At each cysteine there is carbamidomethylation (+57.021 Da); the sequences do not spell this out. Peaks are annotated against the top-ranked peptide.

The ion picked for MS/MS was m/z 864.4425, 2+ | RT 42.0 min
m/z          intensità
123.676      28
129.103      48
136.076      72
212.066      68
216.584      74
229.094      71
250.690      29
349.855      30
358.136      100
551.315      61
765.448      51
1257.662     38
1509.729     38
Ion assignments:
551.315 → y5
765.448 → y7 +TI
1257.662 → y11
229.094 → b2 +NN
358.136 → b3 +E
129.103 → y1-18
212.066 → b2-17
136.076 → imm(Y)
Possible peptides:
1) NNEIESLYTIGSLFK | probable
Mods: none | Formula: C78H122N18O26 | Matched intensity: 72% | Source protein: TIP49 P-loop domain-containing protein (H312_02365, A0A059EZE6) | Observed mass: 1726.870 Da

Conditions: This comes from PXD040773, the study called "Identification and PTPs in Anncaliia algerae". The analysed material came from Anncaliia algerae. Recorded for this sample: material: purified polar tubes from germinated spores; extract: total extract: 2.5% SDS with 100 mM DTT. Enzyme: trypsin. The mass spectrometer used was Q Exactive HF, with HCD as the fragmentation method.